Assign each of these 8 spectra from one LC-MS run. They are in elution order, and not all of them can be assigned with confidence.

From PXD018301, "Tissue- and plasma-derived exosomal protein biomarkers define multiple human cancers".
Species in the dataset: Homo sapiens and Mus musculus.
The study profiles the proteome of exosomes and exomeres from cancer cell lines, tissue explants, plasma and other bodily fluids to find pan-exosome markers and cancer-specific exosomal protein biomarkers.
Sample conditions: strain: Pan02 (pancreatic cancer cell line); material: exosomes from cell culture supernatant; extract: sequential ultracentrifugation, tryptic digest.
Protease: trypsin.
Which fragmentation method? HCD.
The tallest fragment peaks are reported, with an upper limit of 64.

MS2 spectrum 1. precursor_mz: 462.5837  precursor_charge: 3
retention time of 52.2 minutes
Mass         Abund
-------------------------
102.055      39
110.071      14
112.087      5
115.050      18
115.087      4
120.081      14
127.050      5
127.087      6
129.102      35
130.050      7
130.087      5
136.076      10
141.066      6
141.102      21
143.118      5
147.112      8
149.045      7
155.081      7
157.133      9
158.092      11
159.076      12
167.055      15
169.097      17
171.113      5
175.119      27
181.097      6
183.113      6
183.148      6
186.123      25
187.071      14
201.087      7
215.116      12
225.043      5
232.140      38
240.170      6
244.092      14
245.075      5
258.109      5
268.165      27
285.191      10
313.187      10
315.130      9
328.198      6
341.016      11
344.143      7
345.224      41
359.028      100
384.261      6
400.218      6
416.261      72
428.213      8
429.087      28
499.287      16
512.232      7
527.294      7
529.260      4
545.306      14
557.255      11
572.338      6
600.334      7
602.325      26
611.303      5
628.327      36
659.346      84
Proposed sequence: [+57.0215]-VKVDEVGGEALGR
Match confidence: favoured, 70%
Other candidates: none close
Precursor neutral mass: 1384.729 Da
Peak identities: y7 659.346 | y4 416.261 | y3 345.224 | imm(E) 102.055 | y2 232.140 | b5 628.327 | a1 129.102 | b2-NH3 268.165 | y1 175.119 | y6 602.325 | internal-GG 115.050 | b4 499.287 | y5 545.306 | internal-GE 187.071 | internal-GGE 244.092 | y2-NH3 215.116 | internal-GE-CO 159.076 | y1-NH3 158.092 | b2 285.191 | internal-GGEA 315.130 | y5-H2O 527.294 | a5 600.334 | internal-VDE 344.143 | internal-EA 201.087 | b3 384.261 | y3-NH3 328.198 | internal-LG-CO 143.118 | b5-NH3 611.303 | internal-GEA 258.109 | internal-DE 245.075 | imm(R-NH3) 112.087 | internal-LG 171.113

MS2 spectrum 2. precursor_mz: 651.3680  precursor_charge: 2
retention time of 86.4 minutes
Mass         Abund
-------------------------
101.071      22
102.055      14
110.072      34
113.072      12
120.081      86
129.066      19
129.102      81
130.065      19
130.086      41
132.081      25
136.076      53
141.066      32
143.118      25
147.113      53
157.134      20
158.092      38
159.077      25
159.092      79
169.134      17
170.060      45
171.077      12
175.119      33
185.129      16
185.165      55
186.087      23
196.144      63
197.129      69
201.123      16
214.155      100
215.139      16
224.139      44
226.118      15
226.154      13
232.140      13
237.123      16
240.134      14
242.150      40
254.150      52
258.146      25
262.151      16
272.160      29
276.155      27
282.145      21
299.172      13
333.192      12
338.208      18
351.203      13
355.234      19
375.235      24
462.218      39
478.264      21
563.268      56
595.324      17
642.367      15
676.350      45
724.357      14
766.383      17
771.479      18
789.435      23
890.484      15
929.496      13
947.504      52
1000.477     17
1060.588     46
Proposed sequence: QLLGTLLTGEEK
Match confidence: secure, 99%
Other candidates: none close
PTMs: none | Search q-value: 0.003 | Precursor neutral mass: 1300.721 Da | Termini: one end was not made by the enzyme
Peak identities: a2 214.155 | y1-H2O 129.102 | y5 563.268 | y1 147.113 | internal-LGT-H2O 254.150 | y9 947.504 | y10 1060.588 | y6 676.350 | b2-H2O 224.139 | y1-NH3 130.086 | b2 242.150 | y4 462.218 | internal-LGT 272.160 | y2 276.155 | y2-H2O 258.146 | y7 789.435 | a1 101.071 | b3 355.234 | b3-NH3 338.208 | y8 890.484 | prec-H2O^2+ 642.367 | imm(E) 102.055 | y9-H2O 929.496

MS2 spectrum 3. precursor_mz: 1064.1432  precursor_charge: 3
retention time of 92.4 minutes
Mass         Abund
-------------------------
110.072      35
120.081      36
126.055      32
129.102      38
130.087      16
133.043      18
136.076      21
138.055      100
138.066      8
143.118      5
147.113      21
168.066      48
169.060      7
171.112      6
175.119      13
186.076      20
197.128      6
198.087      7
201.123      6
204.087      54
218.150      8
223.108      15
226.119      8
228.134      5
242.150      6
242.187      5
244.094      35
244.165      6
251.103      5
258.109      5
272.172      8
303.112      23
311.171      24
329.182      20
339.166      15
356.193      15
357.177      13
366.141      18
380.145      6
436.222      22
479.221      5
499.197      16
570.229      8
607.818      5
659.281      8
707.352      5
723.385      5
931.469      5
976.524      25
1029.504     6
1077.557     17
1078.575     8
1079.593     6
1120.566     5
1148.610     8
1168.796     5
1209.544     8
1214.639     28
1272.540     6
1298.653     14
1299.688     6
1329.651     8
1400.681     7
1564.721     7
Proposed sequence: EGGLC[+57.0215]AALKEEC[+57.0215]C[+57.0215]FYADHTGLVRDSMAK selected as M+2
Match confidence: probable, 90%
Other candidates: none close
PTMs: carbamidomethylation on C5, carbamidomethylation on C12 and carbamidomethylation on C13 | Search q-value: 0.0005 | Precursor neutral mass: 3189.408 Da (M+2 peak)
Peak identities: y1-H2O 129.102 | imm(F) 120.081 | b3 244.094 | imm(H) 110.072 | y11 1214.639 | y9 976.524 | internal-C[+57.0215]AA 303.112 | y4 436.222 | y1 147.113 | imm(Y) 136.076 | a4 329.182 | imm(C(cam)) 133.043 | y1-NH3 130.087 | b5-H2O 499.197 | b4-H2O 339.166 | b4 357.177 | y12 1329.651 | b6-H2O 570.229 | b7 659.281 | y2 218.150 | y13 1400.681 | b2-H2O 169.060 | y2-NH3 201.123 | b10 1029.504 | y6 707.352 | y11^2+ 607.818 | internal-GGL 228.134

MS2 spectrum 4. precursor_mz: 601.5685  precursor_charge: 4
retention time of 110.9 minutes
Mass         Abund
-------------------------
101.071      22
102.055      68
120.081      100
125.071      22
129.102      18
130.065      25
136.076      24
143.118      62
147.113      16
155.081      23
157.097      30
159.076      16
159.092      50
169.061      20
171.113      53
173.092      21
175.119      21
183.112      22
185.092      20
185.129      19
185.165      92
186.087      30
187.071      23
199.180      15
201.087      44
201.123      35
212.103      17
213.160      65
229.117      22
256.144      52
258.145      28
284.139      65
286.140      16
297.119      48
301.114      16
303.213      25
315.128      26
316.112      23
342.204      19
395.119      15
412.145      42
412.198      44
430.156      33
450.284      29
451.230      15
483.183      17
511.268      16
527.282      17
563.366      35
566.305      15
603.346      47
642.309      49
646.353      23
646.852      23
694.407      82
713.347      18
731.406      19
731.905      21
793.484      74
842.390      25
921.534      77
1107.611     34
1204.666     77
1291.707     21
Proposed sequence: IVEGQDAEVGLSPWQVMLFRK selected as M+1
Match confidence: secure, 99%
Other candidates: none close
PTMs: none | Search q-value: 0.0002 | Protein match: Prothrombin (F2, P00735) | Precursor neutral mass: 2402.245 Da (M+1 peak)
Peak identities: imm(F) 120.081 | a2 185.165 | y5 694.407 | y9 1204.666 | y7 921.534 | imm(E) 102.055 | b2 213.160 | internal-PW 284.139 | internal-GL-CO 143.118 | internal-GL 171.113 | internal-PW-CO 256.144 | imm(W) 159.092 | b6 642.309 | internal-EGQ-H2O 297.119 | internal-AE 201.087 | internal-PWQ 412.198 | y4 563.366 | internal-LS 201.123 | y8 1107.611 | internal-EGQD 430.156 | internal-VG 157.097 | internal-GQ 186.087 | y3 450.284 | internal-GLS 258.145 | internal-EGQ 315.128 | b8 842.390 | y2 303.213 | internal-DAE 316.112 | y10^2+ 13C 646.852 | y10^2+ 646.353 | internal-EG 187.071 | internal-VE 229.117 | imm(Q) 101.071 | internal-LS-H2O 183.112 | internal-AE-CO 173.092 | y12^2+ 13C 731.905 | y10 1291.707 | internal-EG-H2O 169.061 | internal-SP 185.092 | b3 342.204 | y12^2+ 731.406 | b7 713.347 | y1-H2O 129.102 | b5 527.282 | internal-GQD 301.114 | y1 147.113 | internal-VEG 286.140 | internal-EG-CO 159.076 | internal-PWQV 511.268

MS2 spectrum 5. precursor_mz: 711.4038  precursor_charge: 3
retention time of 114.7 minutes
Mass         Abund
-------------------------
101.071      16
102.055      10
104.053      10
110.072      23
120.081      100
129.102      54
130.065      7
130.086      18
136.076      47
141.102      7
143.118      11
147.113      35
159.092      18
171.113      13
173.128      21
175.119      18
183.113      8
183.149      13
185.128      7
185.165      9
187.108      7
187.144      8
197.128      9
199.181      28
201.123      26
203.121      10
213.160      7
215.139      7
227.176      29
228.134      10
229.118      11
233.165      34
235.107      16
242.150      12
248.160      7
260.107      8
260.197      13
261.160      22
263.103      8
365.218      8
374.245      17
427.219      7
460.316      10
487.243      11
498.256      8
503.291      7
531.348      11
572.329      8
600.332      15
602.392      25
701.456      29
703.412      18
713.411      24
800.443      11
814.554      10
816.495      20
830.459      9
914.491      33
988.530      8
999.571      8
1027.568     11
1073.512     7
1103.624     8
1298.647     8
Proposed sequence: RIGC[+57.0215]LLSGGLDSSLVAASLLK selected as M+2
Match confidence: secure, 99%
Other candidates: none close
PTMs: carbamidomethylation on C4 | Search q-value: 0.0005 | Protein match: Asparagine synthetase [glutamine-hydrolyzing] (Asns, Q61024) | Precursor neutral mass: 2131.190 Da (M+2 peak)
Peak identities: y1-H2O 129.102 | y1 147.113 | b9 914.491 | y7 701.456 | y6 602.392 | b6 713.411 | y1-NH3 130.086 | b5 600.332 | y2 260.197 | internal-VAA 242.150 | b10 1027.568 | y5 531.348 | b4 487.243 | b7 800.443 | y8 814.554 | y4 460.316 | internal-GGL 228.134 | y11 1103.624 | a10 999.571 | b13-H2O 1298.647 | y3^2+ 187.144

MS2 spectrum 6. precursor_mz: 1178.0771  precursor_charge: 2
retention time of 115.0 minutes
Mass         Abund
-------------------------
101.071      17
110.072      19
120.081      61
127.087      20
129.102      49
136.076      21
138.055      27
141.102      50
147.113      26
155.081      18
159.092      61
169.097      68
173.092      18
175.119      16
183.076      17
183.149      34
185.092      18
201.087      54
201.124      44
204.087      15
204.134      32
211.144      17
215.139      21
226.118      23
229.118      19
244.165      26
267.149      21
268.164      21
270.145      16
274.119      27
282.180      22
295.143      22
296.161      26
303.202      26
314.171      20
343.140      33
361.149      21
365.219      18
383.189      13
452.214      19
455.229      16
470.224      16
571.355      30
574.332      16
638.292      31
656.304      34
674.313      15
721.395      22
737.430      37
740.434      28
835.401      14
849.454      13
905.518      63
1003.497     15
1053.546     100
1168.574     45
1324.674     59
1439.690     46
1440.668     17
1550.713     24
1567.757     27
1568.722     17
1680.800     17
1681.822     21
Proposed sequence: EALSSWLQDGVDGFQFRDVGK selected as M+1
Match confidence: secure, 98%
Other candidates: none close
PTMs: none | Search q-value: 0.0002 | Protein match: Amino acid transporter heavy chain SLC3A2 (Slc3a2, P10852) | Precursor neutral mass: 2354.140 Da (M+1 peak)
Peak identities: y9 1053.546 | imm(F) 120.081 | imm(W) 159.092 | y12 1324.674 | b2 201.087 | y1-H2O 129.102 | y13 1439.690 | y10 1168.574 | internal-LS 201.124 | b6-H2O 656.304 | internal-SSW-H2O 343.140 | y2 204.134 | y14 1567.757 | internal-SW 274.119 | y1 147.113 | y3 303.202 | b3-H2O 296.161 | y14-NH3 1550.713 | y6 721.395 | internal-SSW 361.149 | b3 314.171 | a2 173.092 | imm(Q) 101.071 | b2-H2O 183.076 | b5-H2O 470.224 | y5 574.332 | b6 674.313 | y7 849.454 | b4-H2O 383.189

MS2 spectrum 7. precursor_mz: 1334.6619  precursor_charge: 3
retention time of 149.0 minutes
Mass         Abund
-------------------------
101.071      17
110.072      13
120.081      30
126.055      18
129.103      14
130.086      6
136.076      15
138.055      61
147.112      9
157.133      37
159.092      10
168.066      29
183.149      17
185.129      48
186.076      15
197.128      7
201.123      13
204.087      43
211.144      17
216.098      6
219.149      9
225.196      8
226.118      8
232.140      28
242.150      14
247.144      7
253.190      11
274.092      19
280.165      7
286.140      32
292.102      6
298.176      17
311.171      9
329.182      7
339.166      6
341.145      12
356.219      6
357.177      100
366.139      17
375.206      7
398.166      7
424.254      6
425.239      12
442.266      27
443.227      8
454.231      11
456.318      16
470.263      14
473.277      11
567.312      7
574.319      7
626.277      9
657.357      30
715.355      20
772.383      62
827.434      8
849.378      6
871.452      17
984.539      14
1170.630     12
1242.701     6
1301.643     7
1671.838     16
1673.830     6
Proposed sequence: ALGDIPLSYLC[+57.0215]DFSPQDLHSVPSSVMWLVGPQDLDK selected as M+2
Match confidence: probable, 90%
Other candidates: none close
PTMs: carbamidomethylation on C11 | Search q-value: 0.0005 | Protein match: Mesothelin (Msln, Q61468) | Precursor neutral mass: 4000.964 Da (M+2 peak)
Peak identities: b4 357.177 | y7 772.383 | b2 185.129 | a2 157.133 | internal-LGD 286.140 | imm(F) 120.081 | a5 442.266 | y6 715.355 | y8 871.452 | internal-PLS 298.176 | internal-IP 211.144 | imm(Q) 101.071 | internal-IP-CO 183.149 | y15 1671.838 | imm(Y) 136.076 | y9 984.539 | b3 242.150 | b5 470.263 | y1-H2O 129.103 | imm(H) 110.072 | internal-LS 201.123 | internal-PQD 341.145 | y10 1170.630 | internal-PQDL 454.231 | imm(W) 159.092 | y1 147.112 | internal-PQ 226.118 | b6 567.312 | internal-GPQD 398.166 | internal-PLS-H2O 280.165 | internal-VP 197.128 | y11 1301.643 | a4 329.182 | b4-H2O 339.166 | y1-NH3 130.086

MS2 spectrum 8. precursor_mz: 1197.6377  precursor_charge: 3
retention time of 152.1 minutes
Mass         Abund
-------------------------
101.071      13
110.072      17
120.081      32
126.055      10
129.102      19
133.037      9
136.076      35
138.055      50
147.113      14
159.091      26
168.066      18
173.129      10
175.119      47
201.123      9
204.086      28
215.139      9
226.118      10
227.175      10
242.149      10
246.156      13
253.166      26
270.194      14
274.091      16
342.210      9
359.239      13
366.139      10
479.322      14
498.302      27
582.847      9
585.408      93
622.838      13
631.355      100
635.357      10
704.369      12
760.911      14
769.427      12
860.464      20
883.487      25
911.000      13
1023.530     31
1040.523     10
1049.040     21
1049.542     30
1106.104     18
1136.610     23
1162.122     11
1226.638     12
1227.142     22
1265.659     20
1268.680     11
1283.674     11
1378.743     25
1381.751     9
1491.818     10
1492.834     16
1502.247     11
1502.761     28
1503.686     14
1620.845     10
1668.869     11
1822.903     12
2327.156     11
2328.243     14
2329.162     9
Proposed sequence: IRVEHIIREDYLVEAMEILELYC[+57.0215]DLLLAR selected as M+3
Match confidence: secure, 99%
Other candidates: none close
PTMs: carbamidomethylation on C23 | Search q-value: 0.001 | Precursor neutral mass: 3589.891 Da (M+3 peak)
Peak identities: b10^2+ 631.355 | y5 585.408 | y1 175.119 | imm(Y) 136.076 | y8 1023.530 | b17^2+ 13C 1049.542 | b24^2+ 13C 1502.761 | b4 498.302 | b2-NH3 253.166 | y11 1378.743 | b14^2+ 883.487 | y9 1136.610 | b20^2+ 13C 1227.142 | b17^2+ 1049.040 | y10 1265.659 | y7 860.464 | imm(H) 110.072 | y12 13C 1492.834 | b12-NH3^2+ 760.911 | b2 270.194 | b10-NH3^2+ 622.838 | y3 359.239 | y2 246.156 | b12^2+ 769.427 | b11-NH3^2+ 704.369 | b20^2+ 1226.638 | b24^2+ 1502.247 | b19^2+ 1162.122 | b17-NH3^2+ 1040.523 | internal-II 227.175 | b5 635.357 | y12 1491.818 | y13 1620.845 | y3-NH3 342.210